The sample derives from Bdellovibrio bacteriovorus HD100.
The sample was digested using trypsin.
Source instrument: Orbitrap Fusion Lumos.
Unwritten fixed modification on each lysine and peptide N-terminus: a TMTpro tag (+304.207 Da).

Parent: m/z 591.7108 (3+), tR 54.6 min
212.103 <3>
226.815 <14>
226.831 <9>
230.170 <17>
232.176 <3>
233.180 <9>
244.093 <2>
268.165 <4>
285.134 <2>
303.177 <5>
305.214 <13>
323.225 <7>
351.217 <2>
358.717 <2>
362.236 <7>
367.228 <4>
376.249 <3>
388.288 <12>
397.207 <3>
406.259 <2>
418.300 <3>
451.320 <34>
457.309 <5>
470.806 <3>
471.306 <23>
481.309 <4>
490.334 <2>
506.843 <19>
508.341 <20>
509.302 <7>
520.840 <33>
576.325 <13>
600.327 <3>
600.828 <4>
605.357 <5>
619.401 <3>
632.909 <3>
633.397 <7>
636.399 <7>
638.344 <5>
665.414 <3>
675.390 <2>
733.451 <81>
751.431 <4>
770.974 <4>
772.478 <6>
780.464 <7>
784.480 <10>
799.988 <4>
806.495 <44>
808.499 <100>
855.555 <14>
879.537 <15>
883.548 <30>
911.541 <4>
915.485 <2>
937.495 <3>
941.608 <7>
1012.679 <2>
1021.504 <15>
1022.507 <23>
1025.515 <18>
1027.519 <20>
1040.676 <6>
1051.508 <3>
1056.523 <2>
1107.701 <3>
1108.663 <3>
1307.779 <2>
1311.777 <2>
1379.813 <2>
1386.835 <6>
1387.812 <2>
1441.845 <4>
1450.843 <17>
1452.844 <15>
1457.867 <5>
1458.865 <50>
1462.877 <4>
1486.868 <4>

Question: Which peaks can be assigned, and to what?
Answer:
* 305.21 = whole tag
* 358.72 = y4-NH3^2+
* 362.24 = b1
* 367.23 = y4^2+
* 451.32 = y1
* 471.31 = b3^2+
* 481.31 = a2
* 490.33 = y2-H2O
* 508.34 = y2
* 509.30 = b2
* 520.84 = b4^2+
* 632.91 = y6^2+
* 633.40 = b6^2+
* 636.40 = y3
* 733.45 = y4
* 941.61 = b3
* 1012.68 = a4
* 1040.68 = b4

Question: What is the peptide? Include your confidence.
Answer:
* GFKVPQGK (confidence 99%)

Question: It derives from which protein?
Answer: Subtilisin-like serine protease (Bd2321, Q6MKR4), residues 691 to 698.

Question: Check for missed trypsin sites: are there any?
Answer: Yes, 1; the enzyme did not cut after K3.

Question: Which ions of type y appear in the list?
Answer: y1, y2, y3, y4 and y6.